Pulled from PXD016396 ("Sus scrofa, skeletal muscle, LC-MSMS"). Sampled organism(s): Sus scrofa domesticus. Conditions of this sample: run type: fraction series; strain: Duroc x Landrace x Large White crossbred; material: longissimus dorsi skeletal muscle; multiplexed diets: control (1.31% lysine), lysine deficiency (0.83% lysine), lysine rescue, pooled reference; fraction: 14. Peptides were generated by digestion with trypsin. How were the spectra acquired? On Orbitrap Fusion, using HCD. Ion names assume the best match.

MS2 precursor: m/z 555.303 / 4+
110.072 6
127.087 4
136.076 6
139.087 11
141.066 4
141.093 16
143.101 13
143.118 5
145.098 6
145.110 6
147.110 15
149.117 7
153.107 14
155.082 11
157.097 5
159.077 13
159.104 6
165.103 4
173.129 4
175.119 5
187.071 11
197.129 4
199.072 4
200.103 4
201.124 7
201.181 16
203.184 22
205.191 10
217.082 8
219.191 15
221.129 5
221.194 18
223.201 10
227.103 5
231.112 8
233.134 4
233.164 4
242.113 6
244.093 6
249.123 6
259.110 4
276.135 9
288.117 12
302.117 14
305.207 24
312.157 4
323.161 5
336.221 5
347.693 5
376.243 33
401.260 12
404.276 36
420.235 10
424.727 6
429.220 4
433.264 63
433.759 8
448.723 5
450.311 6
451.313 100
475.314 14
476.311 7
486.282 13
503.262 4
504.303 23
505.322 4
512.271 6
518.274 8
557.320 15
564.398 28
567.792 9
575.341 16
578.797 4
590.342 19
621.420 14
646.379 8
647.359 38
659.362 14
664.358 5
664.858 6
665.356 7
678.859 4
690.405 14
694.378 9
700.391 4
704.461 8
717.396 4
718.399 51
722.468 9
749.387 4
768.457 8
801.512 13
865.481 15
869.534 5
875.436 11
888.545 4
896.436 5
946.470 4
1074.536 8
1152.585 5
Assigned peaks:
y1 451.313
y2 564.398
y3 621.420
y4 722.468
y5 869.534
b1 376.243
b2 433.264
b4 659.362
b6 875.436
b7 946.470
b8 1074.536
y4-H2O 704.461
int(TDA) 288.117
Ranked matches:
1. [+304.2054]-AGPETDAQFQFTGIK[+304.2054] - 99%
PTMs: an iTRAQ 8-plex tag on the N-terminus and an iTRAQ 8-plex tag on K15; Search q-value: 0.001; From protein: ATP synthase membrane subunit k (ATP5MK, A0A4X1TN07); Protein positions: 2-16; Order not fixed by the main ion series: P3-E4, T5-D6, F9-Q10